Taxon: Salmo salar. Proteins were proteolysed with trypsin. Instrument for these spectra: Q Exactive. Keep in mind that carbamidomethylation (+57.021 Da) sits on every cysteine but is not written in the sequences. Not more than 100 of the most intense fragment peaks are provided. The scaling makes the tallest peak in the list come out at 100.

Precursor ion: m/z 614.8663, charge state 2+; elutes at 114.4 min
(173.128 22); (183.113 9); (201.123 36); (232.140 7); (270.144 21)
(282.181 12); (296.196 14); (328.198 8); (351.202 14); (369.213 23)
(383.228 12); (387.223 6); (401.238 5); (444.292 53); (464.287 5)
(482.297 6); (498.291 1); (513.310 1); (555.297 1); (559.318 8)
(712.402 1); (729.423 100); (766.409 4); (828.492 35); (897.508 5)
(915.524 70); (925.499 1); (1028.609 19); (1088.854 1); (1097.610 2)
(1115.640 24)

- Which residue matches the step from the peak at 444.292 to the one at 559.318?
  Gap: 115.026 | Match: aspartate (D) | Residue mass: 115.027

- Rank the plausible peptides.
  ISLSVLGDVLGR - 99%

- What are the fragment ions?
  a2 at 173.13, b2-H2O at 183.11, b2 at 201.12, y2 at 232.14, b3-H2O at 296.20, y3-NH3 at 328.20, b4-H2O at 383.23, int(SLSV) at 387.22, b4 at 401.24, y4 at 444.29, b5-H2O at 482.30, y5 at 559.32, y7-NH3 at 712.40, y7 at 729.42, y8 at 828.49, y9-H2O at 897.51, y9 at 915.52, y10 at 1028.61, y11 at 1115.64

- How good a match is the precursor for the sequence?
  Calculation gives m/z 614.8666, hence an error of -0.5 ppm.